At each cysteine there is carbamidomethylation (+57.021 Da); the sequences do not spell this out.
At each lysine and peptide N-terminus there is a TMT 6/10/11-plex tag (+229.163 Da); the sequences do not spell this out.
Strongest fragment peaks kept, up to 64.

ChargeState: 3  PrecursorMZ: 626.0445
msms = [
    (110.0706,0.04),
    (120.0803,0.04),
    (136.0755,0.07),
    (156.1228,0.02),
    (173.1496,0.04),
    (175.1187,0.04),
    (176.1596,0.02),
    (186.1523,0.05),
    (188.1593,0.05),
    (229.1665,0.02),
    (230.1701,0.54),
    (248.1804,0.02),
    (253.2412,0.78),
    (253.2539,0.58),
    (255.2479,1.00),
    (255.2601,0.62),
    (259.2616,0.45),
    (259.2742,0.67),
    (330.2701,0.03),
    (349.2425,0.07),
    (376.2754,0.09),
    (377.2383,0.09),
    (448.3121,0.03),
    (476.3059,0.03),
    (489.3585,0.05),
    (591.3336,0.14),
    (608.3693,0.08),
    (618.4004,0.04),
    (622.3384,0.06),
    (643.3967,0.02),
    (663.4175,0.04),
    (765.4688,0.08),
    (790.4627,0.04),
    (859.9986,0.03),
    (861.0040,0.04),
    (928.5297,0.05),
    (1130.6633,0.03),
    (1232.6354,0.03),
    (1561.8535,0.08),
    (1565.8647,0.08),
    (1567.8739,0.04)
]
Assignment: FVDKYFELK
Certainty: probable, 90%
Mods: only the fixed ones; Chemical formula: C83[13C]12H145N14[15N]3O21; Theoretical neutral mass: 1875.1115 Da; Mass error: +0.1 ppm; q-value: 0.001; Residues the ladder does not order: none
Annotation: 120.08 -> imm F | 136.08 -> imm Y | 230.17 -> intact tag | 349.24 -> a1 | 376.28 -> y1 | 377.24 -> b1 | 448.31 -> a2 | 476.31 -> b2 | 489.36 -> y2 | 591.33 -> b3 | 618.40 -> y3 | 643.40 -> y6^2 | 765.47 -> y4 | 928.53 -> y5

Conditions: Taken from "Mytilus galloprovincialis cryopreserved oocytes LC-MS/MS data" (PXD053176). The sample was prepared from Mytilus galloprovincialis. Experimental condition: material: oocytes; multiplexed conditions: seawater control, DMSO 1.5 M, ethylene glycol 1.5 M, each cryoprotectant with flash freezing or monitored slow freezing; fraction: 7. Protease used: trypsin. Measured on LTQ Orbitrap Elite.